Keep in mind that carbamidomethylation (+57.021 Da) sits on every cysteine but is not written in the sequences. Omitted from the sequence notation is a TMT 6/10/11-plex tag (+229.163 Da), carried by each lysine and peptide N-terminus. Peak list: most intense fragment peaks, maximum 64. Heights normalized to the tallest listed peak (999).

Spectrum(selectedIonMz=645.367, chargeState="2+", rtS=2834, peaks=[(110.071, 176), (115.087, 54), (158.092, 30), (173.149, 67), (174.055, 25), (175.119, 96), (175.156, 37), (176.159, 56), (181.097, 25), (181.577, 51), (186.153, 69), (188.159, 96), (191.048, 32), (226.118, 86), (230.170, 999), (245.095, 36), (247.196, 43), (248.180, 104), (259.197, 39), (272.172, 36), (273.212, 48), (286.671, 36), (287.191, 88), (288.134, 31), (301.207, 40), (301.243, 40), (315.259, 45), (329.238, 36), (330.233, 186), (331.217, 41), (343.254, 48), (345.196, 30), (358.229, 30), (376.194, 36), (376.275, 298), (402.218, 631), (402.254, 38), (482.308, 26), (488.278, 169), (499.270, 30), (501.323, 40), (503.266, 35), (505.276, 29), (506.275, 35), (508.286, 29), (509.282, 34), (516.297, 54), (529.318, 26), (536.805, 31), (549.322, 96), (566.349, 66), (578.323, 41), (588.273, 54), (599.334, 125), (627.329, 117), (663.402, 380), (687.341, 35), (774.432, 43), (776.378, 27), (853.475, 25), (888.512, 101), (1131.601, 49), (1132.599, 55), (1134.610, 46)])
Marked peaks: 230.170 = tag ion; 259.197 = a1; 287.191 = b1; 376.275 = y1; 402.218 = b2; 499.270 = b3; 549.322 = y2-NH3; 566.349 = y2; 599.334 = a4; 627.329 = b4; 663.402 = y3; 774.432 = y4-NH3; 888.512 = y5
Best match: GDPQPW(kyn)K
Probability correct: 90%
Also possible: none
Mods: oxidation to kynurenine on W6
Chemical formula: C53[13C]8H94N12[15N]2O16
Calculated mass: 1288.7181 Da
Bonds covered: 6 of 6
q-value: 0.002
Organism: Mus musculus
Precursor neutral mass: 1288.719 Da
Order not shown by the fragments: none

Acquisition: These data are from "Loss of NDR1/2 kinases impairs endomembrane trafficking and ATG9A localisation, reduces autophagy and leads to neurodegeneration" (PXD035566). This one is from Mus musculus. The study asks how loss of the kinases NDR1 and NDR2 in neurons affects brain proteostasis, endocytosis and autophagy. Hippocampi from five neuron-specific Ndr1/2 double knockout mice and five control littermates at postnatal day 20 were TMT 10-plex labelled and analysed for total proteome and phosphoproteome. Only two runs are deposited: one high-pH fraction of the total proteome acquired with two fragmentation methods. Conditions of this sample: strain: C57BL/6J background; material: hippocampus; time: postnatal day 20; extract: total proteome (phospho-enrichment flow-through), high-pH reversed-phase fraction; tmt mix: 5 control and 5 Ndr1/2 double knockout hippocampi; fraction: high-pH fraction 4. The protease used was trypsin. The measurements used Orbitrap Eclipse as the mass spectrometer and HCD for fragmentation.